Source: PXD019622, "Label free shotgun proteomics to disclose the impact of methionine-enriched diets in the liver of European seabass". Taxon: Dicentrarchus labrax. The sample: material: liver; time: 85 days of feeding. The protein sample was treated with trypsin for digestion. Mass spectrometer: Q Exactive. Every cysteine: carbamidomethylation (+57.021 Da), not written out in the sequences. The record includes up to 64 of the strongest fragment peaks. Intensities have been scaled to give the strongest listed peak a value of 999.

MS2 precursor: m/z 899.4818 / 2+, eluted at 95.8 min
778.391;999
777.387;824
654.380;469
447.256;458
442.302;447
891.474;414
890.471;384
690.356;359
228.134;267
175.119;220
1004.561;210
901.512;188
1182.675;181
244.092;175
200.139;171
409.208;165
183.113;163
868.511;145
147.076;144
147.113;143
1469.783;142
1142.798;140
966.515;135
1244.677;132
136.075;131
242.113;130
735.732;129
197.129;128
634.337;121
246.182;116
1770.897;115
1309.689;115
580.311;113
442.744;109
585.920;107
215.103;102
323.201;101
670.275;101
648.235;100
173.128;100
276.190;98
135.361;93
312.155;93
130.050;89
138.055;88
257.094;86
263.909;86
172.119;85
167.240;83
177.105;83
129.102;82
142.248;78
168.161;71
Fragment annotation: y1-H2O (129.102), y1 (147.113), a2 (200.139), b2 (228.134), internal EGG (244.092), y2 (246.182), b3-NH3 (312.155), internal PDPV (409.208), y4 (442.302), y6 (654.380), y8 (868.511), precursor-H2O^2 (890.471), y12 (1182.675), y15 (1469.783)
What it could be:
1. NLTGTEGGSITLPDPVVK - 90%
PTMs: none
Calculated mass: 1796.9520 Da
Share of listed intensity explained: 30%
Bond coverage: 8 of 17
Protein's organism: Dicentrarchus labrax
Order not shown by the fragments: N1-L2, G4-E6, G7-I10, T11-L12, P13-D14, P15-V16